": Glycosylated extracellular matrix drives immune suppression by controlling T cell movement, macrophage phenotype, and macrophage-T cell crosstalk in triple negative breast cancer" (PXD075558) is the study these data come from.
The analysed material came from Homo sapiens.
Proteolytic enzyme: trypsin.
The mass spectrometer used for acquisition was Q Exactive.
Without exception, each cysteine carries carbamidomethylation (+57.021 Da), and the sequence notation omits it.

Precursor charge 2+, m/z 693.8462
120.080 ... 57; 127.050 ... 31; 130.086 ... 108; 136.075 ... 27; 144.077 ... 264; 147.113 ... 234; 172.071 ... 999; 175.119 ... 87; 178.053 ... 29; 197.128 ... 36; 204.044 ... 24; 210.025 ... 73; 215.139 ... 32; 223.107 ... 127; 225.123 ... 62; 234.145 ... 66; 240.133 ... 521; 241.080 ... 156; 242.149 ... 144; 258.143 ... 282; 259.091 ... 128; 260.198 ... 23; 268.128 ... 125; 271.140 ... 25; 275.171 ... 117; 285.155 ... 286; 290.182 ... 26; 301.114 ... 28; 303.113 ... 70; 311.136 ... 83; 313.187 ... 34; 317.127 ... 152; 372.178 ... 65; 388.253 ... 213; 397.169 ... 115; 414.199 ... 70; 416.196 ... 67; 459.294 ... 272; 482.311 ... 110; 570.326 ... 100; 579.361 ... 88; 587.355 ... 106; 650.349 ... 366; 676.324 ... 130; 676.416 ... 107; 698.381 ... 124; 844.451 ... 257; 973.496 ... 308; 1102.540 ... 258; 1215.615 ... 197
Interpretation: [Carbamyl]-QLEEEQQALQK
Confidence: 85%
Modifications: carbamylation on the N-terminus | Molecular formula: C57H95N17O23 | Calculated monoisotopic mass: 1385.6787 Da | Matched intensity: 67% | Backbone bonds with an ion: 9 of 10 | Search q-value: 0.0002
Labelled peaks:
  147.113 y1
  275.171 y2
  388.253 y3
  459.294 y4
  587.355 y5
  844.451 y7
  973.496 y8
  1102.540 y9
  1215.615 y10
  172.071 b1
  285.155 b2
  414.199 b3
  130.086 y1-NH3
  258.143 y2-NH3
  570.326 y5-NH3
  698.381 y6-NH3
  268.128 b2-NH3
  397.169 b3-NH3
  144.077 a1
  241.080 int. EE-H2O
  242.149 int. LQ
  259.091 int. EE
  313.187 int. QAL
  372.178 int. LEE